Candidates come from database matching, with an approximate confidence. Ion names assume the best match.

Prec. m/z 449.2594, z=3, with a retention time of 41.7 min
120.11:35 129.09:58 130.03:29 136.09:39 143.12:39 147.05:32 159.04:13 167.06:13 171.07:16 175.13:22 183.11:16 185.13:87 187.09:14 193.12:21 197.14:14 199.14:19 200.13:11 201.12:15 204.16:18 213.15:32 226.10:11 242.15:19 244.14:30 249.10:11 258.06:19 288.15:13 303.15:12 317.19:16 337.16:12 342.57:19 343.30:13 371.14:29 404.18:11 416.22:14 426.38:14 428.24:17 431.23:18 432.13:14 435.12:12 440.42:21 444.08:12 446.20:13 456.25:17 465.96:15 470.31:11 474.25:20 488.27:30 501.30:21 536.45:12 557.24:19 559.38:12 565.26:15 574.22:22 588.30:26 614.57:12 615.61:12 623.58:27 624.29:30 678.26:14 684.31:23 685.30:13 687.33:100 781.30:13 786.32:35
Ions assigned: {"y(1)-H2O": 129.09, "a(2)": 143.12, "y(1)": 147.05, "b(2)": 171.07, "b(3)": 258.06, "y(3)": 303.15, "b(4)": 371.14, "y(4)": 416.22, "b(8)^2+": 465.96, "y(8)^2+": 488.27, "b(5)": 565.26, "y(10)^2+": 588.30, "b(6)": 678.26}
Interpretation: VASLH[Carbamidomethyl]LDHLGVK (good)
Mods: carbamidomethylation on H5; Chemical formula: C60H100N18O17; Calculated mass: 1344.7514 Da; Share of listed intensity explained: 23%; From protein: Adenosylhomocysteinase (A0A913XDP4); Taxon: Exaiptasia diaphana; Order taken from the database: V1-A2, D7-H8, G10-V11

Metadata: Source species: Exaiptasia diaphana. Experimental condition: material: host tissue fraction (symbionts removed). Proteolytic enzyme: trypsin. The spectra come from Orbitrap Fusion Lumos, and fragmentation was by HCD. Expect fragment mass errors of up to 0.5 m/z.